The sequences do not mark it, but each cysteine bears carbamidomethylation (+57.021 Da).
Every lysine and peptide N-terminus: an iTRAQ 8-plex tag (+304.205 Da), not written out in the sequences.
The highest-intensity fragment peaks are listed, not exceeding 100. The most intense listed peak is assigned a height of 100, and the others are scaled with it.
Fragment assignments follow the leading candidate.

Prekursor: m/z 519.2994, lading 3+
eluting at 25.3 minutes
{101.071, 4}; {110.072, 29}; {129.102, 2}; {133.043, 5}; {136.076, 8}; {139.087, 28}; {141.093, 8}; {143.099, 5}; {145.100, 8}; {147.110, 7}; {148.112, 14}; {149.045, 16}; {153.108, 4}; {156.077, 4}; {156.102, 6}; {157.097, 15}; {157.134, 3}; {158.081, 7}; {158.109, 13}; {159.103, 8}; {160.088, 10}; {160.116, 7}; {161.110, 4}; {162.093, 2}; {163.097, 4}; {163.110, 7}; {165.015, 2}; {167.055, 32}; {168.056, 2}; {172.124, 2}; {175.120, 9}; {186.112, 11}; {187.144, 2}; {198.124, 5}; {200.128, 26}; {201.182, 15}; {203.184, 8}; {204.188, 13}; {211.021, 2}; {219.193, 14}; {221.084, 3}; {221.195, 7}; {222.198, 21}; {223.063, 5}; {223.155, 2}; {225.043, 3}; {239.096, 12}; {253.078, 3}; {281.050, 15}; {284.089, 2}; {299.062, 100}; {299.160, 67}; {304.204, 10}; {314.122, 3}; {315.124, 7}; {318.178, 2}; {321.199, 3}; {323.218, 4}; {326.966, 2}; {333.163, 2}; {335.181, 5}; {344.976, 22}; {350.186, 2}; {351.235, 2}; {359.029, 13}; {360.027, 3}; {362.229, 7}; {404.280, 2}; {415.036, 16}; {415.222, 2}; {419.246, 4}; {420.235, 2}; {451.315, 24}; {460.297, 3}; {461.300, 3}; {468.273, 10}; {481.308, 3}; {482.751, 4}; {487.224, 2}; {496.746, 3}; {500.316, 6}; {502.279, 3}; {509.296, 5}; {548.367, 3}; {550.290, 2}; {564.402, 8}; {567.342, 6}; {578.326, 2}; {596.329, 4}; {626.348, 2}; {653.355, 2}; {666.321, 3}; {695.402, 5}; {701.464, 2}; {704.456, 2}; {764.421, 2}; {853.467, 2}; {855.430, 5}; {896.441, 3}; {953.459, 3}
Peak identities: 451.32 y1 | 564.40 y2 | 701.46 y3 | 351.24 y3^2+ | 468.27 b1 | 567.34 b2 | 695.40 b3 | 855.43 b4 | 496.75 b5^2+ | 101.07 Imm-Q | 110.07 Imm-H | 133.04 Imm-C(cam) | 136.08 Imm-Y
Potential peptides: {"YVQCHIK": 0.90}
PTMs: only the fixed ones
Calculated monoisotopic mass: 1554.8802 Da
Precursor mass error: -2.5 ppm
Share of listed intensity explained: 13%
Measured neutral mass: 1554.876 Da
Residues the ladder does not order: none

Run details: The sample derives from Penaeus vannamei. Experimental condition: material: hepatopancreas; treatment: white spot syndrome virus infection; time: 12 h post infection. Enzyme used for proteolysis: trypsin. The spectra were recorded on Q Exactive HF.